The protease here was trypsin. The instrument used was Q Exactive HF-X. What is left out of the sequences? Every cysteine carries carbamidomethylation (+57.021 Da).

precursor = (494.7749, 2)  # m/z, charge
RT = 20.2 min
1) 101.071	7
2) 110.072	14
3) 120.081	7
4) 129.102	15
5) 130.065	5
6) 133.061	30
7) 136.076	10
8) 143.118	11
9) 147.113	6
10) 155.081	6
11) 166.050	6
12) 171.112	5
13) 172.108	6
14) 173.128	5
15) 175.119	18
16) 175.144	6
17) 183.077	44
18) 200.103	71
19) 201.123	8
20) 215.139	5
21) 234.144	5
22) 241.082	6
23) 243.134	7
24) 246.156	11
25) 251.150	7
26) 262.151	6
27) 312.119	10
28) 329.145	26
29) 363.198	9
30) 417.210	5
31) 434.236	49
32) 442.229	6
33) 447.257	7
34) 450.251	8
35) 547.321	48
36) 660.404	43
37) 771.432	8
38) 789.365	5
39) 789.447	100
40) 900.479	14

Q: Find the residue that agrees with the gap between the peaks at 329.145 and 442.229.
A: The observed gap, 113.084, agrees with the residue mass of leucine or isoleucine (L/I), 113.084.

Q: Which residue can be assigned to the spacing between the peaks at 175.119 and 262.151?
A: The residue mass of serine (S) is 87.032, which matches the gap of 87.032.

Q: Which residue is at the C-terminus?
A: R, that is, arginine.

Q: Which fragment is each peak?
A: 175.119: y1+ +R | 262.151: y2+ +S | 363.198: y3+ +T | 434.236: y4+ +A | 547.321: y5+ +I | 660.404: y6+ +L | 789.447: y7+ +E | 200.103: b2+ +AQ | 329.145: b3+ +E | 442.229: b4+ +L | 417.210: y4-NH3+ | 771.432: y7-H2O+ | 900.479: y8-NH3+ | 450.251: y8-H2O++ | 183.077: b2-NH3+ | 312.119: b3-NH3+ | 172.108: a2+ | 215.139: internal-EL-CO | 243.134: internal-EL | 101.071: imm(Q)

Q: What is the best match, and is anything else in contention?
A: AQELIATSR
Posterior probability: 0.99

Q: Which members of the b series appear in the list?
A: b2, b3 and b4.

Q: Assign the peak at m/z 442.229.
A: m/z 442.229 is identified as b4+, representing the first 4 residues (AQEL), charge 1+.

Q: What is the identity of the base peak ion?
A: The m/z 789.447 peak is y7+, meaning the last 7 residues (ELIATSR), charge 1+.